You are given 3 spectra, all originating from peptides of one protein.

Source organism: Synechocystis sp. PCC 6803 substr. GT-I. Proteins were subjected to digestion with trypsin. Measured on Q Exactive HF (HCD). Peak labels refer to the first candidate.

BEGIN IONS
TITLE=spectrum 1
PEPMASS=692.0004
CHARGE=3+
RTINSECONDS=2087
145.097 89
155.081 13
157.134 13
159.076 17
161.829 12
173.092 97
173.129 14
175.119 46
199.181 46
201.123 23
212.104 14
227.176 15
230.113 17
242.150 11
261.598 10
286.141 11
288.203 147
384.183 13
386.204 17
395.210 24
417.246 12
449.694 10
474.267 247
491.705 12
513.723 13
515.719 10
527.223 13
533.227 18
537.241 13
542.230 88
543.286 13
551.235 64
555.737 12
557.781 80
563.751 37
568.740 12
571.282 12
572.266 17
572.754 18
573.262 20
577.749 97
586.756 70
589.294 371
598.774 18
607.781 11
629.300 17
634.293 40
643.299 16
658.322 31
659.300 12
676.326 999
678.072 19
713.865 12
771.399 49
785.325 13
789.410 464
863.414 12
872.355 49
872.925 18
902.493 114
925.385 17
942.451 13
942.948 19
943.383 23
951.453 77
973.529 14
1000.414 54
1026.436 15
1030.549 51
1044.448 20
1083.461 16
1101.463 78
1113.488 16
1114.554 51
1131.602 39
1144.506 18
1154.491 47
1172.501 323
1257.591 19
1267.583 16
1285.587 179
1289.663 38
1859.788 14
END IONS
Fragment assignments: 175.119 is y(1) | 288.203 is y(2) | 417.246 is y(3) | 474.267 is y(4) | 589.294 is y(5) | 676.326 is y(6) | 789.410 is y(7) | 395.210 is y(7)++ | 902.493 is y(8) | 973.529 is y(9) | 1030.549 is y(10) | 1131.602 is y(11) | 1289.663 is y(13) | 713.865 is y(14)++ | 951.453 is y(19)++ | 173.092 is b(2) | 230.113 is b(3) | 785.325 is b(8) | 872.355 is b(9) | 943.383 is b(10) | 1044.448 is b(11) | 1101.463 is b(12) | 551.235 is b(12)++ | 1172.501 is b(13) | 586.756 is b(13)++ | 1285.587 is b(14) | 643.299 is b(14)++ | 571.282 is y(5)-H2O | 572.266 is y(5)-NH3 | 658.322 is y(6)-H2O | 659.300 is y(6)-NH3 | 771.399 is y(7)-H2O | 386.204 is y(7)-H2O++ | 863.414 is y(17)-H2O++ | 942.451 is y(19)-H2O++ | 942.948 is y(19)-NH3++ | 155.081 is b(2)-H2O | 212.104 is b(3)-H2O | 925.385 is b(10)-H2O | 1026.436 is b(11)-H2O | 513.723 is b(11)-H2O++ | 1083.461 is b(12)-H2O | 542.230 is b(12)-H2O++ | 1154.491 is b(13)-H2O | 577.749 is b(13)-H2O++ | 1267.583 is b(14)-H2O | 634.293 is b(14)-H2O++ | 145.097 is a(2) | 1144.506 is a(13) | 1257.591 is a(14) | 159.076 is internal TG | 173.129 is internal LS-CO | 199.181 is internal LL-CO | 201.123 is internal LS | 227.176 is internal LL | 242.150 is internal GAL
Rank 1: ATGTMGEHSATGALLSN[Deamidated]GEIR, probability 99%

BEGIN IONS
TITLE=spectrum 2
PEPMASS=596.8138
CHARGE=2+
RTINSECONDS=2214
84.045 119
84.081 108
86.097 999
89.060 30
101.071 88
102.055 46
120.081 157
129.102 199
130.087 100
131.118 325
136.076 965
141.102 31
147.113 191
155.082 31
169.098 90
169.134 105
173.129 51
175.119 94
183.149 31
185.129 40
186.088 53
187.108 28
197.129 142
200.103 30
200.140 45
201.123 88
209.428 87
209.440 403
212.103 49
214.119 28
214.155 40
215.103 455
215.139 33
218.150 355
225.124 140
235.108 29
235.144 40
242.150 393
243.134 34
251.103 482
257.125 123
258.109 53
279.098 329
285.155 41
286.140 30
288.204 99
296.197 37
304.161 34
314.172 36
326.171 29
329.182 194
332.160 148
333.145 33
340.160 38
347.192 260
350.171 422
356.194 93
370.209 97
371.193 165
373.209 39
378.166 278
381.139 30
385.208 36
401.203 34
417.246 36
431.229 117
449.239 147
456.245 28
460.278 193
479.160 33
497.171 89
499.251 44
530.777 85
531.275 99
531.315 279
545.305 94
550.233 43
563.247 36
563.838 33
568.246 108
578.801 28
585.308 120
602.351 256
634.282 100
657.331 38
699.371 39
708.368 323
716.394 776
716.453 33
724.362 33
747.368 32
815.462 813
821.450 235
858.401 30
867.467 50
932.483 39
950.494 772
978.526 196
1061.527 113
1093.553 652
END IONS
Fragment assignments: 147.113 is y(1) | 218.150 is y(2) | 347.192 is y(3) | 460.278 is y(4) | 531.315 is y(5) | 602.351 is y(6) | 716.394 is y(7) | 815.462 is y(8) | 978.526 is y(9) | 1093.553 is y(10) | 215.103 is b(2) | 378.166 is b(3) | 129.102 is y(1)-H2O | 130.087 is y(1)-NH3 | 200.140 is y(2)-H2O | 201.123 is y(2)-NH3 | 329.182 is y(3)-H2O | 699.371 is y(7)-NH3 | 187.108 is a(2) | 350.171 is a(3) | 185.129 is internal AI | 186.088 is internal NA | 214.119 is internal VN | 215.139 is internal IE-CO | 225.124 is internal IE-H2O | 243.134 is internal IE | 251.103 is internal N[Deamidated]Y-CO | 257.125 is internal NAA | 279.098 is internal N[Deamidated]Y | 285.155 is internal VNA | 314.172 is internal AIE | 356.194 is internal VNAA | 370.209 is internal NAAI | 385.208 is internal AAIE | 84.045 is E-H2O immonium | 84.081 is K-NH3 immonium | 86.097 is L/I immonium | 102.055 is E immonium | 136.076 is Y immonium
Rank 1: VN[Deamidated]YVNAAIEAK, probability 99%

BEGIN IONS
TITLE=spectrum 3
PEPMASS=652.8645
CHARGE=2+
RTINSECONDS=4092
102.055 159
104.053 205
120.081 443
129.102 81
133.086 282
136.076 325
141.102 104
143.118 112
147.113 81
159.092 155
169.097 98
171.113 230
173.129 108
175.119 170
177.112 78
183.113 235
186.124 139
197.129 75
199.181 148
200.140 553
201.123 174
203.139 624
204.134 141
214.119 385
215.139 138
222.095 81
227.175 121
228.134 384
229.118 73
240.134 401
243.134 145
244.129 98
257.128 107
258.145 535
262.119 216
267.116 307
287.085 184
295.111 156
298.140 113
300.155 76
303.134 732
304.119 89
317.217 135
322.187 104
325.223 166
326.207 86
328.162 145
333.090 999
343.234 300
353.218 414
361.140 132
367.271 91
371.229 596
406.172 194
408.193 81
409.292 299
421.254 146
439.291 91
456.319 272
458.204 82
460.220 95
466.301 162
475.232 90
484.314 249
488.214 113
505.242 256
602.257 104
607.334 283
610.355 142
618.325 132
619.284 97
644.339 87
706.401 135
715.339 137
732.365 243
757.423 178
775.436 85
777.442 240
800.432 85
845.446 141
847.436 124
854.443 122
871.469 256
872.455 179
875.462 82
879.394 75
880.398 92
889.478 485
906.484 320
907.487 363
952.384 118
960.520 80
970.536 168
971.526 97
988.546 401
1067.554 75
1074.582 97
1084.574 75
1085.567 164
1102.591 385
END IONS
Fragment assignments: 203.139 is y(2) | 171.113 is b(2) | 258.145 is b(3) | 371.229 is b(4) | 484.314 is b(5) | 775.436 is b(8) | 889.478 is b(9) | 988.546 is b(10) | 1102.591 is b(11) | 300.155 is y(3)-NH3 | 240.134 is b(3)-H2O | 353.218 is b(4)-H2O | 466.301 is b(5)-H2O | 610.355 is b(7)-H2O | 757.423 is b(8)-H2O | 871.469 is b(9)-H2O | 872.455 is b(9)-NH3 | 970.536 is b(10)-H2O | 971.526 is b(10)-NH3 | 1084.574 is b(11)-H2O | 1085.567 is b(11)-NH3 | 143.118 is a(2) | 343.234 is a(4) | 456.319 is a(5) | 328.162 is internal NVN | 406.172 is internal GSFN | 475.232 is internal FNVN | 120.081 is F immonium
Rank 1: IGSLLGSFNVNIA, probability 99%

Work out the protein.
D-3-phosphoglycerate dehydrogenase (serA, P73821).

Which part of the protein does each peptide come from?
VNYVNAAIEAK (410-420), ATGTMGEHSATGALLSNGEIR (445-465), IGSLLGSFNVNIA (497-509).

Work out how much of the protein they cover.
Residue count: 45 covered of 554 total (8%).